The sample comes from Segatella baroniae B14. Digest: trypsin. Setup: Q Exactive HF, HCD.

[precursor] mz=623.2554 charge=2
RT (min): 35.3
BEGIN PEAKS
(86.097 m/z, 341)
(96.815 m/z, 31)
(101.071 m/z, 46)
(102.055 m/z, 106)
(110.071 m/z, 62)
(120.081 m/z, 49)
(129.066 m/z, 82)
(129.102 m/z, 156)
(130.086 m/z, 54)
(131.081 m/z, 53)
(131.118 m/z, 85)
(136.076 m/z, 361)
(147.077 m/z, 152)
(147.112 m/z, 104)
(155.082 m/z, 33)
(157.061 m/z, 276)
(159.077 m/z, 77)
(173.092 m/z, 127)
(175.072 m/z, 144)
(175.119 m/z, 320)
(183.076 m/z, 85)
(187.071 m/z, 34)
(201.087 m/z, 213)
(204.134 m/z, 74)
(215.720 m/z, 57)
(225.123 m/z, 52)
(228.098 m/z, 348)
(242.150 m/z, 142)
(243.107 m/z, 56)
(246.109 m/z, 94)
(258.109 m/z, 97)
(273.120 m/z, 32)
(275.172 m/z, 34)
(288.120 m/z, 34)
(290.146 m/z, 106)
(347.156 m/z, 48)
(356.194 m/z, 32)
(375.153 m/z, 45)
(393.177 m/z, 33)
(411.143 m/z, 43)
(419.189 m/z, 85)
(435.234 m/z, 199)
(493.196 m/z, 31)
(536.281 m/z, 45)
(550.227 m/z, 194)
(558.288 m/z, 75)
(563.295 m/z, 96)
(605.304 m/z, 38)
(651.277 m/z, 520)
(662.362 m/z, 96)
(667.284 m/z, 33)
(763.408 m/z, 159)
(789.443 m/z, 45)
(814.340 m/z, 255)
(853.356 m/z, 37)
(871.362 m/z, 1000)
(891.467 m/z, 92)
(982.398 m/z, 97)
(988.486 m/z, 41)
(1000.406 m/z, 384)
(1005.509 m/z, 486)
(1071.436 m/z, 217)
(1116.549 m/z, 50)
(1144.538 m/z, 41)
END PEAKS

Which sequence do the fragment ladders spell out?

Precursor record: m/z 623.2554 | charge 2+ | neutral mass 1244.496 Da.

y series read C-terminus first; origin at water plus a proton (19.018):
y1 175.119: +156.101 = R
y2 290.146: +115.027 = D
y3 419.189: +129.043 = E
y4 550.227: +131.038 = M
y5 651.277: +101.050 = T
y6 814.340: +163.063 = Y
y7 871.362: +57.022 = G
y8 1000.406: +129.044 = E
y9 1071.436: +71.030 = A
Subtracting the last y ion from MH+: 174.07 = a gap consistent with S + S

We read the b series from the N-terminus, starting from a proton (1.007):
b2 175.072: +174.065 = a gap consistent with S + S
b3 246.109: +71.037 = A
b4 375.153: +129.044 = E

The steps fix [gap 174.065]AEGYTMEDR, where a mass stands for residues that they leave open.

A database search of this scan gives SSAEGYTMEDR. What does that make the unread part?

- SS: calculated 174.064, observed 174.065
Total: 1244.498 Da calculated, 1244.496 Da from the precursor.

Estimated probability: 99%
Annotated peaks:
- 175.119: y1
- 290.146: y2
- 419.189: y3
- 550.227: y4
- 651.277: y5
- 814.340: y6
- 871.362: y7
- 1000.406: y8
- 1071.436: y9
- 175.072: b2
- 246.109: b3
- 375.153: b4
- 273.120: y2-NH3
- 853.356: y7-H2O
- 982.398: y8-H2O
- 157.061: b2-H2O
- 228.098: b3-H2O
- 147.077: a2
- 347.156: a4
- 131.081: int SA-CO
- 159.077: int SA
- 173.092: int AE-CO
- 183.076: int AE-H2O
- 187.071: int EG
- 201.087: int AE
- 258.109: int AEG
- 288.120: int SAE
- 102.055: immonium E
- 136.076: immonium Y